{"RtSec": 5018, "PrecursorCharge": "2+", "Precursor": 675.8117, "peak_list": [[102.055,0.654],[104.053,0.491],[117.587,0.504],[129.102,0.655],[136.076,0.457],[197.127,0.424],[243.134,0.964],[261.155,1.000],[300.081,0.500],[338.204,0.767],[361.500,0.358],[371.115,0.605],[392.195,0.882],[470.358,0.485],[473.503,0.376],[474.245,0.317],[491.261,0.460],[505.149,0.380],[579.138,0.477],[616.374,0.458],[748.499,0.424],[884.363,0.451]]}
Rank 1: (pyro)-QLLEYDDVMNK (90%)
PTMs: cyclisation to pyroglutamate on the N-terminus | Formula: C59H91N13O21S | Monoisotopic mass: 1349.6173 Da | Matched intensity: 51% | Bond coverage: 4 of 10 | Order taken from the database: Q1-L3, E4-D7, N10-K11
Marked peaks: y(2) 261.155 | y(3) 392.195 | b(3) 338.204 | y(1)-H2O 129.102 | imm. E 102.055 | imm. M 104.053 | y(4) 491.261 | imm. Y 136.076 | a(2) 197.127 | y(4)-NH3 474.245

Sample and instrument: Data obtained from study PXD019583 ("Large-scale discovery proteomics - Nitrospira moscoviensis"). The origin of the sample is Nitrospira moscoviensis. Sample details: run type: fraction series; strain: M-1; genome: NZ_CP011801.1; material: cells; medium: NOB mineral salts medium with nitrite; setting: membrane bioreactor, steady state; extract: soluble protein fraction, high pH reversed-phase fractionated; fraction: high pH fraction 3. Digestion was done with trypsin. Spectrometer: Q Exactive.